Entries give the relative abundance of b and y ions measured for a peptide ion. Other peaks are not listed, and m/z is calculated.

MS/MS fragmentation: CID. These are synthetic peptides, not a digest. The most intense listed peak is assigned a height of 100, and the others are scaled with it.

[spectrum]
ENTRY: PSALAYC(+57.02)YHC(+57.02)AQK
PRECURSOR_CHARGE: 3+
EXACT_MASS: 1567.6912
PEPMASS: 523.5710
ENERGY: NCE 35
|MZ|rel. int.|annotation|
|-----|-----|-----|
|147.1128|1|y1|
|185.0921|11|b2|
|256.1292|7|b3|
|275.1714|2|y2|
|322.1527|7|y5^2|
|346.2085|3|y3|
|369.2133|7|b4|
|403.6843|4|y6^2|
|440.2504|11|b5|
|483.6996|5|y7^2|
|506.2391|56|y4|
|532.2369|3|b9^2|
|565.2313|19|y8^2|
|600.7499|57|y9^2|
|603.3137|4|b6|
|612.2523|3|b10^2|
|643.2980|11|y5|
|657.2919|40|y10^2|
|692.8105|75|y11^2|
|711.8001|13|b12^2|
|736.3265|100|y12^2|
|763.3444|4|b7|
|806.3614|7|y6|
|926.4077|1|b8|
|966.3920|3|y7|
|1129.4553|3|y8|
|1200.4924|1|y9|
|1294.5343|1|b11|

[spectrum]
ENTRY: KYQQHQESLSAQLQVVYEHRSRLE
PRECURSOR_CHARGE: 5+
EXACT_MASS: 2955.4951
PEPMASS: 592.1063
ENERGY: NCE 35
|MZ|rel. int.|annotation|
|-----|-----|-----|
|209.1264|1|y3^2|
|220.7978|1|y5^3|
|229.1187|1|b5^3|
|261.1445|1|y2|
|271.8049|1|b6^3|
|292.1656|1|b2|
|309.4983|1|y7^3|
|330.6930|1|y5^2|
|343.1745|1|b5^2|
|363.8527|1|y8^3|
|381.5245|1|b9^3|
|396.8755|2|y9^3|
|399.2225|4|y6^2|
|407.2037|1|b6^2|
|417.2456|1|y3|
|420.2242|1|b3|
|429.8983|4|y10^3|
|434.2142|1|b11^3|
|463.7438|1|y7^2|
|471.7250|1|b7^2|
|472.5845|4|y11^3|
|476.9004|6|b12^3|
|504.2776|2|y4|
|510.2792|18|y12^3|
|514.5951|9|b13^3|
|515.2410|7|b8^2|
|545.2755|14|y8^2|
|548.2827|2|b4|
|557.2812|4|b14^3|
|571.7831|4|b9^2|
|594.8096|1|y9^2|
|605.6551|1|y15^3|
|615.2991|6|b10^2|
|623.3269|1|b16^3|
|643.3498|3|y16^3|
|644.3439|45|y10^2|
|650.8177|11|b11^2|
|660.3787|3|y5|
|672.3605|1|y17^3|
|685.3416|2|b5|
|708.3731|70|y11^2|
|714.8469|100|b12^2|
|715.3747|100|y18^3|
|758.0609|1|y19^3|
|764.9152|26|y12^2|
|766.3818|9|b19^3|
|771.3890|17|b13^2|
|797.4377|1|y6|
|803.7472|1|y20^3|
|813.4002|3|b6|
|818.4155|1|b20^3|
|828.9445|1|y13^2|
|835.4183|17|b14^2|
|847.4262|1|b21^3|
|864.4630|1|y14^2|
|884.9525|3|b15^2|
|899.4599|1|b22^3|
|907.9790|1|y15^2|
|926.4802|1|y7|
|934.4867|1|b16^2|
|937.1546|1|b23^3|
|942.4428|1|b7|
|943.4740|1|y23^3|
|964.5211|1|y16^2|
|1008.0370|1|y17^2|
|1029.4749|1|b8|
|1072.5583|1|y18^2|
|1080.5397|1|b18^2|
|1089.5436|1|y8|
|1142.5588|1|b9|
|1188.6119|1|y9|
|1229.5909|1|b10|
|1287.6804|1|y10|
|1300.6281|1|b11|

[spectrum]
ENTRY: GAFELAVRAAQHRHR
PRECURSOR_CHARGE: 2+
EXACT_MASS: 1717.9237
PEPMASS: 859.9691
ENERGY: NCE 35
|MZ|rel. int.|annotation|
|-----|-----|-----|
|276.1343|1|b3|
|312.1779|12|y2|
|405.1768|2|b4|
|438.2390|1|y7^2|
|458.2560|1|b9^2|
|468.2790|2|y3|
|516.2896|1|y8^2|
|518.2609|2|b5|
|557.8038|2|b11^2|
|565.8237|1|y9^2|
|589.2980|6|b6|
|601.3423|3|y10^2|
|605.3379|4|y4|
|626.3333|2|b12^2|
|657.8843|25|y11^2|
|688.3665|7|b7|
|704.3839|69|b13^2|
|722.4056|2|y12^2|
|733.3965|2|y5|
|772.9133|100|b14^2|
|795.9398|3|y13^2|
|804.4336|7|y6|
|844.4676|13|b8|
|875.4707|8|y7|
|915.5047|4|b9|
|986.5418|5|b10|
|1031.5718|1|y8|
|1114.6003|17|b11|
|1130.6403|1|y9|
|1201.6774|1|y10|
|1251.6593|15|b12|
|1314.7614|1|y11|
|1407.7604|14|b13|
|1443.8040|1|y12|
|1544.8193|8|b14|

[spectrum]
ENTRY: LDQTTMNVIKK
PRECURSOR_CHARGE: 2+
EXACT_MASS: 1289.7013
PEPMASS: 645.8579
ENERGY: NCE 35
|MZ|rel. int.|annotation|
|-----|-----|-----|
|229.1183|6|b2|
|275.2078|13|y2|
|301.2052|1|y5^2|
|357.1768|7|b3|
|388.2918|12|y3|
|417.2493|2|y7^2|
|458.2245|9|b4|
|467.7731|3|y8^2|
|487.3603|6|y4|
|531.8024|100|y9^2|
|559.2722|8|b5|
|589.3159|57|y10^2|
|601.4032|21|y5|
|690.3127|2|b6|
|732.4437|34|y6|
|804.3557|2|b7|
|833.4913|56|y7|
|903.4241|11|b8|
|934.5390|55|y8|
|1016.5081|11|b9|
|1062.5975|9|y9|
|1144.6030|3|b10|
|1177.6245|3|y10|

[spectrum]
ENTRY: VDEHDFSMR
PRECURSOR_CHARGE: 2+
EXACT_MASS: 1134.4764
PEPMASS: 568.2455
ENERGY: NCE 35
|MZ|rel. int.|annotation|
|-----|-----|-----|
|175.1190|6|y1|
|215.1026|6|b2|
|241.1057|1|b4^2|
|306.1594|4|y2|
|328.1471|1|y5^2|
|344.1452|3|b3|
|372.1534|3|b6^2|
|393.1915|21|y3|
|396.6765|59|y6^2|
|461.1978|100|y7^2|
|481.1896|16|b8^2|
|481.2041|16|b4|
|518.7113|56|y8^2|
|540.2599|83|y4|
|596.2311|20|b5|
|655.2868|81|y5|
|743.2995|10|b6|
|792.3458|34|y6|
|830.3315|4|b7|
|921.3883|18|y7|
|961.3720|7|b8|
|1036.4153|4|y8|

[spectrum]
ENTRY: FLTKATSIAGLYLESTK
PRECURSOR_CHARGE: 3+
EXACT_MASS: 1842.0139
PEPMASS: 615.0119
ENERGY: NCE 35
|MZ|rel. int.|annotation|
|-----|-----|-----|
|232.6212|1|y4^2|
|248.1605|4|y2|
|261.1598|4|b2|
|289.1632|1|y5^2|
|335.1925|25|y3|
|362.2074|4|b3|
|370.6949|8|y6^2|
|375.2133|1|b7^2|
|427.2369|14|y7^2|
|431.7553|8|b8^2|
|455.7477|18|y8^2|
|464.2351|48|y4|
|467.2738|18|b9^2|
|490.3024|6|b4|
|491.2662|26|y9^2|
|495.7846|10|b10^2|
|547.8082|2|y10^2|
|552.3266|74|b11^2|
|561.3395|4|b5|
|577.3192|62|y5|
|591.3243|5|y11^2|
|633.8583|26|b12^2|
|641.8481|3|y12^2|
|662.3872|4|b6|
|690.4003|32|b13^2|
|740.3825|100|y6|
|741.4141|43|y14^2|
|749.4192|8|b7|
|754.9216|31|b14^2|
|791.9380|12|y15^2|
|798.4376|12|b15^2|
|848.4800|5|y16^2|
|848.9614|5|b16^2|
|853.4666|9|y7|
|862.5033|19|b8|
|910.4880|38|y8|
|933.5404|13|b9|
|981.5251|10|y9|
|990.5618|20|b10|
|1103.6459|9|b11|
|1181.6412|1|y11|
|1266.7092|2|b12|
|1379.7933|1|b13|

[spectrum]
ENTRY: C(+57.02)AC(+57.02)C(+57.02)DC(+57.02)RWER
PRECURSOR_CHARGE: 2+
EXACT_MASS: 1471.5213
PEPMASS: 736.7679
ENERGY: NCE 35
|MZ|rel. int.|annotation|
|-----|-----|-----|
|232.0750|4|b2|
|304.1616|6|y2|
|392.1057|24|b3|
|403.6899|44|y5^2|
|461.2034|2|y6^2|
|490.2408|22|y3|
|492.1512|2|b7^2|
|541.2188|9|y7^2|
|552.1364|2|b4|
|585.1908|3|b8^2|
|621.2341|19|y8^2|
|646.3420|8|y4|
|649.7121|15|b9^2|
|656.7526|8|y9^2|
|667.1633|41|b5|
|806.3726|100|y5|
|827.1939|2|b6|
|921.3995|5|y6|
|983.2950|11|b7|
|1081.4302|1|y7|
|1169.3744|8|b8|
|1241.4608|2|y8|
|1298.4170|54|b9|

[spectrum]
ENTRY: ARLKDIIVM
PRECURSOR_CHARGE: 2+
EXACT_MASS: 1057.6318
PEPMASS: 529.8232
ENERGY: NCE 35
|MZ|rel. int.|annotation|
|-----|-----|-----|
|150.0583|2|y1|
|228.1455|4|b2|
|235.1659|1|b4^2|
|249.1267|32|y2|
|292.6794|1|b5^2|
|341.2296|3|b3|
|359.7120|1|y6^2|
|362.2108|1|y3|
|416.2541|1|y7^2|
|455.2976|100|b8^2|
|469.3245|15|b4|
|475.2949|7|y4|
|494.3046|1|y8^2|
|584.3515|37|b5|
|590.3218|1|y5|
|697.4355|25|b6|
|718.4167|1|y6|
|810.5196|72|b7|
|831.5009|1|y7|
|909.5880|8|b8|

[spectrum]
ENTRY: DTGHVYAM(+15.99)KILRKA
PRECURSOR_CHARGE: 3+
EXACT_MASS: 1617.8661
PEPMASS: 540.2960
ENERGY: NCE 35
|MZ|rel. int.|annotation|
|-----|-----|-----|
|206.0848|1|b4^2|
|217.0819|5|b2|
|218.1499|3|y2|
|244.1712|1|y4^2|
|255.6190|1|b5^2|
|274.1034|1|b3|
|300.7132|14|y5^2|
|337.1506|1|b6^2|
|372.6692|1|b7^2|
|374.2510|7|y3|
|411.1623|14|b4|
|438.2784|10|y7^2|
|446.1869|3|b8^2|
|487.3351|70|y4|
|510.2307|43|b5|
|510.2344|43|b9^2|
|555.3286|25|y9^2|
|566.7764|10|b10^2|
|600.4191|56|y5|
|604.8629|45|y10^2|
|623.3184|4|b11^2|
|673.2940|38|b6|
|673.3923|38|y11^2|
|701.9030|100|y12^2|
|728.5141|18|y6|
|744.3311|12|b7|
|752.4269|1|y13^2|
|765.4165|3|b13^2|
|875.5495|2|y7|
|891.3665|15|b8|
|946.5866|1|y8|
|1019.4615|5|b9|
|1109.6499|2|y9|
|1132.5455|1|b10|
|1208.7184|1|y10|
|1245.6296|1|b11|